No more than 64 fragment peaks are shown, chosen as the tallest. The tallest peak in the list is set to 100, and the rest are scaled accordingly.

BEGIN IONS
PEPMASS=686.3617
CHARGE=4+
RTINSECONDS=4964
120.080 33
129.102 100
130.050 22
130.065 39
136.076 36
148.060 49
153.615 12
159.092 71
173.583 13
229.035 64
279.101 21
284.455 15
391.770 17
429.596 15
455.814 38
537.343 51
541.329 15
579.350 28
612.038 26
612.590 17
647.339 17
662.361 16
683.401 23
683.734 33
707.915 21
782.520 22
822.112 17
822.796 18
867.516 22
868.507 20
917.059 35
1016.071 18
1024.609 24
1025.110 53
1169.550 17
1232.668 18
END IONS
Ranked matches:
1. KRGILTLKYPIEHGIITNWDDME (prob. 0.90)
PTMs: none; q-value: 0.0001; Neutral mass: 2741.418 Da; Stretches of unproven order: K1-L7, P10-I16, T17-N18, W19-D21
Assigned peaks: 148.060 [y1] | 279.101 [y2] | 782.520 [b7] | 391.770 [b7++] | 455.814 [b8++] | 537.343 [b9++] | 917.059 [b16++] | 1024.609 [b18++] | 683.401 [b18+++] | 1232.668 [b21++] | 822.112 [b21+++] | 130.050 [y1-H2O] | 1016.071 [b18-NH3++] | 136.076 [immonium Y] | 159.092 [immonium W] | 683.734 [b18+++ M+1] | 1025.110 [b18++ M+1]

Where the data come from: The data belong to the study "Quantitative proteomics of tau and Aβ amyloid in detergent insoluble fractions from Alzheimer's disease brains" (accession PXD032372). Sample: Homo sapiens. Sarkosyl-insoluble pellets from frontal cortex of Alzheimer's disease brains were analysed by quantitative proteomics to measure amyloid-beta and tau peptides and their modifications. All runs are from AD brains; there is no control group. 1% sarkosyl extraction of frontal cortex, 100,000g pellet, trypsin or Lys-N digestion, stable isotope labelled standards, label-free LC-MS/MS on Orbitrap. Recorded for this sample: material: frontal cortex; clinical group: Alzheimer's disease. The peptides result from digestion with Lys-N. Spectra were recorded on Orbitrap Eclipse using HCD fragmentation.